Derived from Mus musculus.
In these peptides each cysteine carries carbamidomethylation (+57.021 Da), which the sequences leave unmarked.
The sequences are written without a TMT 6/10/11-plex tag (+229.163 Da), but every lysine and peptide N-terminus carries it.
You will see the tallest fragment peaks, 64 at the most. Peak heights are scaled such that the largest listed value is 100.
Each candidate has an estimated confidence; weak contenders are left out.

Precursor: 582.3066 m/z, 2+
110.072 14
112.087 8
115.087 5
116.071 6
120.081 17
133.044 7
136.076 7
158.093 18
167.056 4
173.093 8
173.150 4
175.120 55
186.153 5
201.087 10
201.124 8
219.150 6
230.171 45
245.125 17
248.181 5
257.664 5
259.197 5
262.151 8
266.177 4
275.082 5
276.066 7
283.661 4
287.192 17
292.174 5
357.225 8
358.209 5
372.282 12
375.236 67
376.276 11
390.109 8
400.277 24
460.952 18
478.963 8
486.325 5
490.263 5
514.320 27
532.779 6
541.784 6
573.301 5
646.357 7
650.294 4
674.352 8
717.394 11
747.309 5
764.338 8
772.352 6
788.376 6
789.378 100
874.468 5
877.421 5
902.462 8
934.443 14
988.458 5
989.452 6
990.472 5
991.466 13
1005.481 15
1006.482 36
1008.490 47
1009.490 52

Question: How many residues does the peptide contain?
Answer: It contains 8 residues.

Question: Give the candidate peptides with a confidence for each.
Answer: GLNCN(+0.98)LSR [very strong, 99%]

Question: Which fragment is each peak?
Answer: immonium R-NH3 at 112.09, immonium C(cam) at 133.04, y1-NH3 at 158.09, y1 at 175.12, LS internal at 201.12, whole tag at 230.17, y2-NH3 at 245.13, a1 at 259.20, y2 at 262.15, NC internal at 275.08, CN(+0.98) internal at 276.07, b1 at 287.19, y3-H2O at 357.23, y3-NH3 at 358.21, a2 at 372.28, y3 at 375.24, NCN(+0.98) internal at 390.11, b2 at 400.28, a3 at 486.33, y4 at 490.26, b3 at 514.32, parent-H2O(2+) at 573.30, a4 at 646.36, y5 at 650.29, b4 at 674.35, y6-NH3 at 747.31, y6 at 764.34, b5-NH3 at 772.35, b5 at 789.38, a6 at 874.47, y7 at 877.42, b6 at 902.46

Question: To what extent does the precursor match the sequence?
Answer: Calculated m/z 582.3057 implies an error of +1.6 ppm.

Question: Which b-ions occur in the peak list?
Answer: b1, b2, b3, b4, b5 and b6.

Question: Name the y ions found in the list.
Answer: y1, y2, y3, y4, y5, y6 and y7.

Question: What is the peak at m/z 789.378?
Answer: mz=789.378; ion=b5; description=the first 5 residues (GLNCN), charge 1+